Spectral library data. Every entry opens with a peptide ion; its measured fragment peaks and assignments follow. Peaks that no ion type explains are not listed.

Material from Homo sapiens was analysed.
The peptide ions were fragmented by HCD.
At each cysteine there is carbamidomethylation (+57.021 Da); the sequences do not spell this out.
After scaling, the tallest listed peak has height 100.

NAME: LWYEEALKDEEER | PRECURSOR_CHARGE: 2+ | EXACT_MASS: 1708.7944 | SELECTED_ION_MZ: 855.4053
m=136.076;h=53 (immonium Y)
m=159.092;h=15 (immonium W)
m=175.119;h=100 (y1)
m=272.176;h=22 (a2)
m=293.112;h=19 (internal YE)
m=300.172;h=69 (b2)
m=304.162;h=43 (y2)
m=562.247;h=38 (y4)
m=677.276;h=42 (y5)
m=705.821;h=36 (y11^2)
m=805.369;h=18 (y6)
m=918.453;h=39 (y7)
m=989.484;h=37 (y8)
m=1118.522;h=19 (y9)
m=1247.578;h=43 (y10)
m=1410.638;h=52 (y11)
m=1411.645;h=63 (y11 iso1)
END
Probability correct: 0.99

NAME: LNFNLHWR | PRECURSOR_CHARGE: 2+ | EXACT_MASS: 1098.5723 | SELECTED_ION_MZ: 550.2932
m=110.071;h=7 (immonium H)
m=120.081;h=34 (immonium F)
m=175.119;h=30 (y1)
m=200.139;h=9 (a2)
m=211.107;h=19 (b2-NH3)
m=228.134;h=64 (b2)
m=234.122;h=16 (internal NF-CO)
m=262.119;h=23 (internal NF)
m=344.173;h=5 (y2-NH3)
m=361.197;h=64 (y2)
m=363.195;h=4 (y5^2)
m=375.200;h=9 (b3)
m=376.161;h=4 (internal NFN)
m=428.215;h=8 (y6-NH3^2)
m=436.729;h=24 (y6^2)
m=481.231;h=8 (y3-NH3)
m=485.237;h=16 (y7-NH3^2)
m=489.246;h=9 (b4)
m=493.749;h=24 (y7^2)
m=498.256;h=77 (y3)
m=541.777;h=11 (precursor-NH3^2)
m=611.341;h=50 (y4)
m=708.355;h=11 (y5-NH3)
m=725.383;h=82 (y5)
m=855.421;h=10 (y6-NH3)
m=872.451;h=100 (y6)
m=969.471;h=7 (y7-NH3)
m=986.492;h=35 (y7)
END
Probability correct: 0.99

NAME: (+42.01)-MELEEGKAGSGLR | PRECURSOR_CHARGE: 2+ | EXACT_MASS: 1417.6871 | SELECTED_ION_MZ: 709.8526
m=102.055;h=34 (immonium E)
m=104.053;h=15 (immonium M)
m=146.064;h=21 (a1)
m=174.058;h=45 (b1)
m=175.119;h=30 (y1)
m=215.139;h=15 (internal EL-CO)
m=243.133;h=19 (internal EL)
m=303.101;h=98 (b2)
m=372.178;h=14 (internal ELE)
m=388.190;h=13 (a3)
m=416.185;h=44 (b3)
m=437.743;h=12 (y9^2)
m=489.280;h=34 (y5)
m=493.259;h=15 (y10-H2O^2)
m=502.263;h=16 (y10^2)
m=545.229;h=15 (b4)
m=558.805;h=37 (y11^2)
m=560.316;h=61 (y6)
m=614.325;h=15 (y12-H2O^2)
m=623.327;h=29 (y12^2)
m=700.844;h=17 (precursor-H2O^2)
m=745.433;h=100 (y8)
m=874.476;h=83 (y9)
m=985.512;h=12 (y10-H2O)
m=1003.520;h=89 (y10)
m=1116.604;h=31 (y11)
m=1245.646;h=14 (y12)
END
Probability correct: 0.99

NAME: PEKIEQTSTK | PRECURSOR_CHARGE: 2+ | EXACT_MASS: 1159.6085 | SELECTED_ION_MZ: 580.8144
m=129.102;h=58 (y1-H2O)
m=147.113;h=13 (y1)
m=199.108;h=74 (a2)
m=227.103;h=76 (b2)
m=248.161;h=9 (y2)
m=335.194;h=14 (y3)
m=355.196;h=29 (b3)
m=450.270;h=8 (b4-H2O)
m=459.257;h=8 (y8-NH3^2)
m=467.764;h=58 (y8^2)
m=523.280;h=23 (y9-H2O^2)
m=564.299;h=13 (y5)
m=572.295;h=14 (precursor-NH3^2)
m=693.340;h=80 (y6)
m=806.425;h=100 (y7)
m=916.518;h=8 (y8-H2O)
m=934.522;h=99 (y8)
m=1063.567;h=45 (y9)
END
Probability correct: 0.99

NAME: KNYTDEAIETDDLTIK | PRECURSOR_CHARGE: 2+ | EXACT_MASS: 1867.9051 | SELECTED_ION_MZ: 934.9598
m=129.102;h=79 (y1-H2O)
m=136.076;h=15 (immonium Y)
m=147.113;h=23 (y1)
m=243.144;h=19 (b2)
m=260.196;h=23 (y2)
m=278.112;h=17 (internal NY)
m=361.244;h=45 (y3)
m=406.209;h=16 (b3)
m=474.327;h=44 (y4)
m=489.245;h=17 (b4-H2O)
m=622.283;h=26 (b5)
m=796.849;h=14 (b14-NH3^2)
m=822.367;h=18 (b7)
m=925.951;h=20 (precursor-H2O^2)
m=926.454;h=100 (precursor-NH3^2)
m=1047.557;h=44 (y9)
m=1064.479;h=17 (b9)
m=1118.590;h=50 (y10)
m=1362.660;h=19 (y12)
m=1463.696;h=49 (y13)
m=1626.753;h=45 (y14)
END
Probability correct: 0.99